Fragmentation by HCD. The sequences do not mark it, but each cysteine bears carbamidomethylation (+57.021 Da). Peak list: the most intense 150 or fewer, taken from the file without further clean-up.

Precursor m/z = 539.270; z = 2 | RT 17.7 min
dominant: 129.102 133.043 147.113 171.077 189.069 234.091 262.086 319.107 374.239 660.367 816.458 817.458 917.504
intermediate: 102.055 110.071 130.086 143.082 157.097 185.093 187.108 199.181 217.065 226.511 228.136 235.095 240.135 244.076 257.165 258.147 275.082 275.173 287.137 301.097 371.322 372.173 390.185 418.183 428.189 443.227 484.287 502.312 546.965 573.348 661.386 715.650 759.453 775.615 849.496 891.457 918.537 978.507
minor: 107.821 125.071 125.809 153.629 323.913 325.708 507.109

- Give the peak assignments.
  y1 +K 147.113
y2 +Q 275.173
y3 +V 374.239
y6 +SAQ 660.367
y8 +GV 816.458
y9 +T 917.504
b2 +CT 262.086
b3 +G 319.107
y1-H2O 129.102
y1-NH3 130.086
y2-NH3 258.147
y4-H2O 484.287
b2-H2O 244.076
b3-H2O 301.097
a1 133.043
a2 234.091
internal-GV 157.097
internal-VS 187.108
internal-QV 228.136
internal-SAQ 287.137
a2 iso1 235.095
y8 iso1 817.458

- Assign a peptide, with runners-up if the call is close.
  1. CTGVSAQVQK [high]

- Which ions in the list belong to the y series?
  y1, y2, y3, y6, y8 and y9.